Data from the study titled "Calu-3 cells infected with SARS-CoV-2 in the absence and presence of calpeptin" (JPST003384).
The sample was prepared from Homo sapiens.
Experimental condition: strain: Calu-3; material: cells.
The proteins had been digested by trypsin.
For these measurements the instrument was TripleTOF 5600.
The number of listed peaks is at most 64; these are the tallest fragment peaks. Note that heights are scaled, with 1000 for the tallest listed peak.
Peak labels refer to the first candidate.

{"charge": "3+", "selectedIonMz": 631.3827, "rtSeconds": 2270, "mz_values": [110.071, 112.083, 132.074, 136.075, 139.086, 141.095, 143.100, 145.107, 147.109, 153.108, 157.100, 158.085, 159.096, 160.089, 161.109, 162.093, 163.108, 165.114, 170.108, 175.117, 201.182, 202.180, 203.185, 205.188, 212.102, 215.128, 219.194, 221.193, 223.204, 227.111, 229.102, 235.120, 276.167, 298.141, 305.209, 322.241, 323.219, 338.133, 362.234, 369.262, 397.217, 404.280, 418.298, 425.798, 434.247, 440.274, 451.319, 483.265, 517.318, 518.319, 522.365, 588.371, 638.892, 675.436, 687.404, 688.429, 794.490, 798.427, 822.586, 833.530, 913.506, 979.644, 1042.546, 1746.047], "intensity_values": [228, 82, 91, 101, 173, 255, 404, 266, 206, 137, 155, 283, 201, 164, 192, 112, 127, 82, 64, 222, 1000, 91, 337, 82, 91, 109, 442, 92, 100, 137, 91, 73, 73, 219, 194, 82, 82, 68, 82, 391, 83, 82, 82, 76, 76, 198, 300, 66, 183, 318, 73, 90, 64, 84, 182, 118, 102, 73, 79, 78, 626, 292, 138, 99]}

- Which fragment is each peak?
  175.117 y1+
276.167 y2+
298.141 int PEA
369.262 b1++
425.798 b2++
517.318 y4+
638.892 b6++
687.404 y6+
688.429 b7++
913.506 y8+
979.644 b3+
1042.546 y9+

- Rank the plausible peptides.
  (+304.21)-K(+304.21)IEPEAVLQTR
Posterior probability: 99%

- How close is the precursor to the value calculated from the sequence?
  Error in ppm: -4.7 (calculated m/z 631.3857).

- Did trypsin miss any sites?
  n = 1; after K1.